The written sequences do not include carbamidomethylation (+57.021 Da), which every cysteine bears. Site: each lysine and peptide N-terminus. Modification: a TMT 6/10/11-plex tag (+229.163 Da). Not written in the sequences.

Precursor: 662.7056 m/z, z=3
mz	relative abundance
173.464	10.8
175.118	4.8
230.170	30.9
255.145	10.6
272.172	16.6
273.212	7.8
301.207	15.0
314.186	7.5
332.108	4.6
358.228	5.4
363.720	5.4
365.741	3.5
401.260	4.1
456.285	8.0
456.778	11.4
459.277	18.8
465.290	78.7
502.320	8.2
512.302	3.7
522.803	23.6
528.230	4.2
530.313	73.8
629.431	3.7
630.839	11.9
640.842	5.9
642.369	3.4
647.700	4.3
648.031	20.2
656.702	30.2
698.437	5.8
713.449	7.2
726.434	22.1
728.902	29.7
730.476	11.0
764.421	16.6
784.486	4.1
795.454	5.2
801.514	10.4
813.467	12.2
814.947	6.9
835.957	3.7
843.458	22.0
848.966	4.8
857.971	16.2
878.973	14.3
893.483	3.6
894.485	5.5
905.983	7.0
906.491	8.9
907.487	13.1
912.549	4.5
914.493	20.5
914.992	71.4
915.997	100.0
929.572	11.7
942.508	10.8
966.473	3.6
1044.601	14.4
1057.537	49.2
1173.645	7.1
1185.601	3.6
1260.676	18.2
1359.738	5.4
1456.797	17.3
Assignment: AGTAPVSEDQATKPR (0.99)
Modifications: only the fixed ones | Molecular formula: C79[13C]8H146N22[15N]2O28 | Monoisotopic mass: 1985.0947 Da | Protein match: Myotubularin phosphatase domain-containing protein (CTHT_0026370, G0S6I8)
Matched peaks: y1 at 175.118, cleaved tag at 230.170, y2-NH3 at 255.145, y2 at 272.172, a1 at 273.212, b1 at 301.207, internal-SED at 332.108, b2 at 358.228, y4++ at 365.741, y5++ at 401.260, y6-H2O++ at 456.285, y6-NH3++ at 456.778, b3 at 459.277, y6++ at 465.290, a4 at 502.320, b4-H2O at 512.302, y7++ at 522.803, internal-PVSED at 528.230, b4 at 530.313, y3 at 629.431, y9++ at 630.839, parent-H2O+++ at 656.702, a6 at 698.437, y4-NH3 at 713.449, b6 at 726.434, y11++ at 728.902, y4 at 730.476, y12++ at 764.421, y5-NH3 at 784.486, b7-H2O at 795.454, y5 at 801.514, b7 at 813.467, y13++ at 814.947, y14++ at 843.458, b13-H2O++ at 848.966, b13++ at 857.971, b14++ at 906.491, y6-NH3 at 912.549, y6 at 929.572, b8 at 942.508, y7 at 1044.601, b9 at 1057.537, y8 at 1173.645, b10 at 1185.601, y9 at 1260.676, y10 at 1359.738, y11 at 1456.797

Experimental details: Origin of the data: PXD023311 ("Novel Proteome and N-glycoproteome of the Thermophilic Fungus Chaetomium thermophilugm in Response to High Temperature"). Origin (species): Thermochaetoides thermophila. Conditions of this sample: strain: CGMCC 3.17990; material: mycelium; medium: CCM medium; time: 3 days growth; temperature: 30, 50 and 55 °C mixed in one TMT set; fraction: 15. The digest was prepared with trypsin. Tandem mass spectra were obtained on Q Exactive Plus by means of HCD fragmentation.